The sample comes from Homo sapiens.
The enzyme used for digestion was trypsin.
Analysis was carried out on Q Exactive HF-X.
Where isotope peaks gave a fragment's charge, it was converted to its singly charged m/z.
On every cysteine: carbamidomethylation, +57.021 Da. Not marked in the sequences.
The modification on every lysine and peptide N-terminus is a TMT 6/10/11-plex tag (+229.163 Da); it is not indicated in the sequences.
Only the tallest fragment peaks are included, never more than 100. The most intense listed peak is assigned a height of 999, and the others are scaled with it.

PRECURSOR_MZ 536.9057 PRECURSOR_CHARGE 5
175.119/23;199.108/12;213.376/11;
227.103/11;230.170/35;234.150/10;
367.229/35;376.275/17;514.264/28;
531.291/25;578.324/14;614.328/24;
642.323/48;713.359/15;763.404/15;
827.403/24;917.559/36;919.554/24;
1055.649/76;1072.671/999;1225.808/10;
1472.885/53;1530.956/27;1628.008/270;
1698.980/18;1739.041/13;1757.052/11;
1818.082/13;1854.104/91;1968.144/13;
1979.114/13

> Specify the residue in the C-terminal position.
That is lysine (K).

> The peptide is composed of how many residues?
15 residues.

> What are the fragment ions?
376.275	y1
1530.956	y7
1628.008	y8
1757.052	y9
1854.104	y10
1968.144	y11
367.229	b1
514.264	b2
642.323	b3
713.359	b4
827.403	b5
1739.041	y9-H2O
578.324	b3-CH4SO
763.404	b5-CH4SO
614.328	a3
230.170	whole tag

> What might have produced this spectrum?
HM[Oxidation]QANPEPPKKNNDK
Chance of being right: 99%